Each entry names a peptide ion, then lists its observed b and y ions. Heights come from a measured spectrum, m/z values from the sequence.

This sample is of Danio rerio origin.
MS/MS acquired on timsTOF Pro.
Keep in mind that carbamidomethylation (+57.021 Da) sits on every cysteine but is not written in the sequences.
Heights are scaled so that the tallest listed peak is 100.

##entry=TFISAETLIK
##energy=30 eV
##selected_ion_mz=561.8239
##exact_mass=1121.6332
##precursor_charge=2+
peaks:
249.1234   34 "b2", 362.2074   8 "b3"
373.2809   5 "y3", 449.2395   22 "b4"
474.3286   27 "y4", 520.2766   23 "b5"
603.3712   17 "y5", 674.4083   28 "y6"
750.3668   12 "b7", 761.4404   100 "y7"
874.5244   28 "y8"
END

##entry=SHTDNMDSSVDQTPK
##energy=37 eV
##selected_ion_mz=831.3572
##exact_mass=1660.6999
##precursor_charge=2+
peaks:
225.0982   74 "b2", 244.1656   60 "y2"
326.1459   65 "b3", 345.2133   75 "y3"
441.1729   58 "b4", 473.2718   60 "y4"
555.2158   48 "b5", 588.2988   69 "y5"
686.2562   46 "b6", 687.3672   83 "y6"
774.3992   95 "y7", 801.2832   72 "b7"
861.4312   49 "y8", 888.3152   15 "b8"
976.4582   63 "y9", 1074.4156   38 "b10"
1107.4987   35 "y10", 1189.4426   18 "b11"
1221.5416   42 "y11", 1317.5012   100 "b12"
1336.5685   15 "y12", 1437.6162   74 "y13"
END

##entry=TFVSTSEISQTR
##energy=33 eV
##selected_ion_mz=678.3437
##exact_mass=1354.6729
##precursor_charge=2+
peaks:
249.1234   25 "b2", 276.1666   55 "y2"
348.1918   100 "b3", 404.2252   52 "y3"
435.2238   25 "b4", 491.2572   27 "y4"
536.2715   57 "b5", 604.3413   12 "y5"
623.3035   62 "b6", 733.3839   27 "y6"
752.3461   64 "b7", 820.4159   12 "y7"
921.4636   25 "y8", 952.4622   55 "b9"
1008.4956   10 "y9", 1107.5641   34 "y10"
END

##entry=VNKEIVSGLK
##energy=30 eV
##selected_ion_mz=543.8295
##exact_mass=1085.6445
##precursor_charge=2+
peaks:
214.1186   4 "b2", 260.1969   29 "y2"
317.2183   33 "y3", 342.2136   14 "b3"
404.2504   39 "y4", 471.2562   24 "b4"
503.3188   58 "y5", 584.3402   16 "b5"
616.4028   76 "y6", 683.4086   10 "b6"
745.4454   100 "y7", 770.4407   3 "b7"
827.4622   7 "b8", 873.5404   50 "y8"
987.5833   23 "y9"
END

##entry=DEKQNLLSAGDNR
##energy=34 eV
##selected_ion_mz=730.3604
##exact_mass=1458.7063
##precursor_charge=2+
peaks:
245.0768   26 "b2", 289.1619   80 "y2"
373.1718   51 "b3", 404.1888   41 "y3"
461.2103   66 "y4", 501.2303   53 "b4"
532.2474   73 "y5", 615.2733   19 "b5"
619.2794   100 "y6", 728.3574   36 "b6"
732.3635   54 "y7", 841.4414   30 "b7"
845.4476   30 "y8", 928.4734   21 "b8"
959.4905   48 "y9", 1087.5491   27 "y10"
1171.5590   20 "b11", 1215.6440   10 "y11"
END

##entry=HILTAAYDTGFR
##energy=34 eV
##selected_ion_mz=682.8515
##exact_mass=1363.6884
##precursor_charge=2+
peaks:
251.1503   100 "b2", 364.2343   64 "b3"
379.2088   99 "y3", 465.2820   74 "b4"
480.2565   94 "y4", 536.3191   33 "b5"
595.2834   43 "y5", 607.3562   59 "b6"
758.3468   76 "y6", 770.4196   50 "b7"
829.3839   31 "y7", 885.4465   30 "b8"
900.4210   56 "y8", 1001.4687   70 "y9"
1114.5527   13 "y10", 1190.5841   80 "b11"
1227.6368   30 "y11"
END

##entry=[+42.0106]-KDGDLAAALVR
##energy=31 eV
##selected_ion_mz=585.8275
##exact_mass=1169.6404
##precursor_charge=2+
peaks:
286.1397   52 "b2", 343.1612   25 "b3"
387.2714   78 "y3", 458.3085   45 "y4"
529.3456   72 "y5", 571.2722   52 "b5"
600.3828   100 "y6", 713.4669   51 "y7"
828.4938   41 "y8", 885.5153   23 "y9"
996.5360   57 "b10", 1000.5422   48 "y10"
END

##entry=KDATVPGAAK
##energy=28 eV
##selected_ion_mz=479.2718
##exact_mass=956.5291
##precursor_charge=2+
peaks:
218.1499   8 "y2", 244.1292   2 "b2"
289.1870   9 "y3", 315.1663   16 "b3"
346.2085   16 "y4", 416.2140   12 "b4"
443.2613   100 "y5", 515.2824   29 "b5"
542.3297   20 "y6", 612.3351   5 "b6"
643.3774   10 "y7", 669.3566   13 "b7"
714.4145   41 "y8", 740.3937   5 "b8"
811.4308   13 "b9", 829.4414   45 "y9"
END

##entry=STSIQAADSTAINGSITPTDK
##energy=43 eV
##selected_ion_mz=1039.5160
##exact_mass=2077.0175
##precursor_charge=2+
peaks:
262.1397   10 "y2", 276.1190   50 "b3"
363.1874   77 "y3", 389.2031   56 "b4"
460.2402   100 "y4", 517.2617   89 "b5"
561.2878   73 "y5", 588.2988   76 "b6"
659.3359   76 "b7", 674.3719   21 "y6"
761.4039   48 "y7", 774.3629   28 "b8"
818.4254   27 "y8", 861.3948   48 "b9"
932.4683   47 "y9", 962.4425   10 "b10"
1033.4796   31 "b11", 1045.5524   10 "y10"
1116.5895   13 "y11", 1146.5637   11 "b12"
1217.6372   10 "y12", 1260.6067   11 "b13"
1304.6692   10 "y13", 1419.6962   13 "y14"
END

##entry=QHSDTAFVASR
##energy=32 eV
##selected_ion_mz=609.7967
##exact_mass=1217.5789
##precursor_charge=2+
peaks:
262.1510   15 "y2", 266.1248   51 "b2"
333.1881   82 "y3", 353.1568   13 "b3"
432.2565   53 "y4", 468.1837   11 "b4"
569.2314   11 "b5", 579.3250   71 "y5"
640.2686   10 "b6", 650.3621   100 "y6"
751.4097   26 "y7", 787.3369   17 "b7"
866.4366   25 "y8", 886.4053   10 "b8"
953.4687   60 "y9", 957.4424   4 "b9"
1044.4745   7 "b10", 1090.5276   4 "y10"
END

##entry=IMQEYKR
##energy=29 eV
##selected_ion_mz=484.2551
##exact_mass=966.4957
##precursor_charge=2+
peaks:
245.1318   4 "b2", 303.2139   6 "y2"
373.1904   6 "b3", 466.2773   32 "y3"
595.3198   39 "y4", 723.3784   100 "y5"
854.4189   36 "y6"
END

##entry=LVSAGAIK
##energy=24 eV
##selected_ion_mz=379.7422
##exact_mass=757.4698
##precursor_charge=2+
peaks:
260.1969   14 "y2", 331.2340   10 "y3"
388.2554   13 "y4", 428.2504   13 "b5"
459.2926   6 "y5", 499.2875   3 "b6"
546.3246   100 "y6", 645.3930   19 "y7"
END

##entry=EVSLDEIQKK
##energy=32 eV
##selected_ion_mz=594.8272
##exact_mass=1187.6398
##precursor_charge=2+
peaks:
229.1183   32 "b2", 275.2078   36 "y2"
316.1503   35 "b3", 403.2664   49 "y3"
516.3504   33 "y4", 544.2613   22 "b5"
645.3930   34 "y5", 673.3039   21 "b6"
760.4199   100 "y6", 873.5040   60 "y7"
960.5360   54 "y8", 1059.6045   25 "y9"
END